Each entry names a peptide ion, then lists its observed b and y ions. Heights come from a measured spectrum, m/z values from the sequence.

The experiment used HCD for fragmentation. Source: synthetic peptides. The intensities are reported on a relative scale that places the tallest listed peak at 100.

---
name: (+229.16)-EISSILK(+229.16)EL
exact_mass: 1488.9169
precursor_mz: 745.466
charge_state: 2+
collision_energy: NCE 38
ms2:
  359.213: 100  # b1
  472.297: 43  # b2
  559.329: 26  # b3
  615.397: 51  # b7++
  618.402: 43  # y3
  646.361: 40  # b4
  679.918: 54  # b8++
  759.445: 46  # b5
  844.570: 14  # y5
  872.529: 31  # b6
  931.603: 17  # y6
  1018.635: 34  # y7
  1131.719: 26  # y8

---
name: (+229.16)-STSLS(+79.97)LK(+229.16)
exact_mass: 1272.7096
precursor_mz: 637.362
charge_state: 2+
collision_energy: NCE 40
ms2:
  317.202: 40  # b1
  376.276: 100  # y1
  418.250: 25  # b2
  489.360: 34  # y2
  505.282: 32  # b3
  618.366: 21  # b4

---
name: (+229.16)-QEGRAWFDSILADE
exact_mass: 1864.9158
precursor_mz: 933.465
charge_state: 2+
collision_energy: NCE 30
ms2:
  148.060: 5  # y1
  263.087: 16  # y2
  334.124: 5  # y3
  358.229: 6  # b1
  447.209: 5  # y4
  487.271: 10  # b2
  544.293: 3  # b3
  552.793: 5  # b7++
  610.307: 100  # b8++
  653.823: 27  # b9++
  700.394: 3  # b4
  710.365: 40  # b10++
  766.907: 63  # b11++
  771.431: 2  # b5
  802.425: 40  # b12++
  859.939: 74  # b13++
  957.510: 2  # b6
  1219.606: 5  # b8
  1306.638: 2  # b9
  1419.722: 3  # b10

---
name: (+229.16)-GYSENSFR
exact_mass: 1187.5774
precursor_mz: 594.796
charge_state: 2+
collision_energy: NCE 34
ms2:
  175.119: 100  # y1
  287.192: 18  # b1
  322.187: 13  # y2
  409.219: 8  # y3
  450.255: 15  # b2
  523.262: 35  # y4
  537.287: 14  # b3
  652.305: 3  # y5
  666.330: 30  # b4
  739.337: 6  # y6
  780.373: 18  # b5
  867.405: 24  # b6
  902.400: 5  # y7
  1014.473: 11  # b7

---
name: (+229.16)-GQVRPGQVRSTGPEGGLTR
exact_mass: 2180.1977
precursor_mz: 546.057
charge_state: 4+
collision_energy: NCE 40
ms2:
  175.119: 68  # y1
  276.167: 8  # y2
  287.192: 8  # b1
  335.714: 41  # b4++
  365.198: 19  # y7++
  389.251: 5  # y3
  393.709: 3  # y8++
  403.246: 11  # b9+++
  412.751: 5  # b6++
  415.250: 54  # b2
  432.256: 3  # b10+++
  446.272: 11  # y4
  476.780: 38  # b7++
  484.946: 16  # b12+++
  503.294: 76  # y5
  504.602: 3  # y15+++
  514.319: 24  # b3
  517.297: 3  # b13+++
  526.314: 14  # b8++
  560.311: 19  # b14+++
  565.799: 3  # y11++
  579.318: 8  # b15+++
  589.659: 8  # y17+++
  598.325: 49  # b16+++
  615.333: 11  # y12++
  632.336: 41  # y6
  636.020: 16  # b17+++
  669.703: 14  # b18+++
  679.363: 5  # y13++
  707.873: 19  # y14++
  729.389: 32  # y7
  756.400: 100  # y15++
  786.410: 30  # y8
  887.458: 14  # y9
  896.984: 11  # b16++
  974.490: 19  # y10